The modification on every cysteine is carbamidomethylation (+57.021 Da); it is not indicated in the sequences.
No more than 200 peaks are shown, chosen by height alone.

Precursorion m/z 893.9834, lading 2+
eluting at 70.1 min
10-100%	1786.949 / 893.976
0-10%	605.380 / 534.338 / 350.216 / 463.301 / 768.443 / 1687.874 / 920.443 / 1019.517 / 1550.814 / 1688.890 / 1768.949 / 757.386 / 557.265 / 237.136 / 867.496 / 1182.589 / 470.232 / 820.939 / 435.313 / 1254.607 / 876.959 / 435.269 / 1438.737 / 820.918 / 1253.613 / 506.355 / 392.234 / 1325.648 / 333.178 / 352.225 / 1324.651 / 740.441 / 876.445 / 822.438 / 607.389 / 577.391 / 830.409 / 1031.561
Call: VHLLAAYVYSLSHGEK
Match probability: 99%
Elemental formula: C83H127N21O23 | Calculated mass: 1785.9414 Da | Mass error: +6.1 ppm | Share of listed intensity explained: 92% | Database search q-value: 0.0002
Peak assignments: [(1786.949, "parent"), (893.976, "parent++"), (605.380, "b6"), (534.338, "b5"), (350.216, "b3"), (463.301, "b4"), (768.443, "b7"), (1687.874, "y15"), (920.443, "y8"), (1019.517, "y9"), (1550.814, "y14"), (1688.890, "y15 13C"), (757.386, "y7"), (557.265, "y5"), (237.136, "b2"), (867.496, "b8"), (1182.589, "y10"), (470.232, "y4"), (1254.607, "y11 13C"), (435.269, "internal HLLA"), (820.918, "b15++"), (1253.613, "y11"), (1325.648, "y12 13C"), (333.178, "y3"), (1324.651, "y12"), (740.441, "a7")]

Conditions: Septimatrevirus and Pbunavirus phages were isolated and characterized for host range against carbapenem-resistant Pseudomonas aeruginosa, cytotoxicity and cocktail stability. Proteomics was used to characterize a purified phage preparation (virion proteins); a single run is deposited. The protein sample was treated with trypsin for digestion. Spectrometer: timsTOF HT.